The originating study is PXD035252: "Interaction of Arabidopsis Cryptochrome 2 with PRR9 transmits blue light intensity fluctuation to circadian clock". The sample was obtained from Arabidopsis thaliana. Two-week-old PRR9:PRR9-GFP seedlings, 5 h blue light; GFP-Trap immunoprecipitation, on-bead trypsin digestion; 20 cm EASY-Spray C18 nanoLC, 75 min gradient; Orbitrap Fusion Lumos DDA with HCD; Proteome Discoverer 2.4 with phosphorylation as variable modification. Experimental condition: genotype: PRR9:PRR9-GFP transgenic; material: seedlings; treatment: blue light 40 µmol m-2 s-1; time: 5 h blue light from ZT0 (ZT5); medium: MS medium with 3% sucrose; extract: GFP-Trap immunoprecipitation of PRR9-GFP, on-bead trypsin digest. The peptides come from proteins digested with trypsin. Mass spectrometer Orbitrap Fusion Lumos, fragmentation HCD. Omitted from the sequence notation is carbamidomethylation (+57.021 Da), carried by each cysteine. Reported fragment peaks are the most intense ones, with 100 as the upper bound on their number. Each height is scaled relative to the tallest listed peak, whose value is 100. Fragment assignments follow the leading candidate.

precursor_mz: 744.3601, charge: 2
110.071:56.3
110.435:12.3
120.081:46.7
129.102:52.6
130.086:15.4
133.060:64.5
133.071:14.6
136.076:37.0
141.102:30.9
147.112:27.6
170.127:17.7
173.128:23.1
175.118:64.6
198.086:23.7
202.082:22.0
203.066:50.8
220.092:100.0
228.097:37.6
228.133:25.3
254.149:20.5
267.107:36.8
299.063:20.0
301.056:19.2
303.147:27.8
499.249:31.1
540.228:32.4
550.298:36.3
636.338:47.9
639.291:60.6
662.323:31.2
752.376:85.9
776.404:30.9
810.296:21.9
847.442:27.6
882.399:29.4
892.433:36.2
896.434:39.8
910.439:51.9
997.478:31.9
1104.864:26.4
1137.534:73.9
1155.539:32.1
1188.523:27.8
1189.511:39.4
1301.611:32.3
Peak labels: 133.060 y1 +N | 220.092 y2 +S | 267.107 b2 +HE | 540.228 b4 +LC | 639.291 b5 +V | 752.376 b6 +L | 910.439 b8 +SA | 997.478 b9 +S | 499.249 b9^2+ | 1155.539 b11 +GT | 202.082 y2-H2O | 203.066 y2-NH3 | 892.433 b8-H2O | 1137.534 b11-H2O | 110.071 imm. H
Match: HELCVLSASGTISN - confident
Modifications: only the fixed ones | Monoisotopic mass: 1486.7086 Da | Error: -2.0 ppm | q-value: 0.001 | Neutral mass: 1486.706 Da | Specificity: one end was not made by the enzyme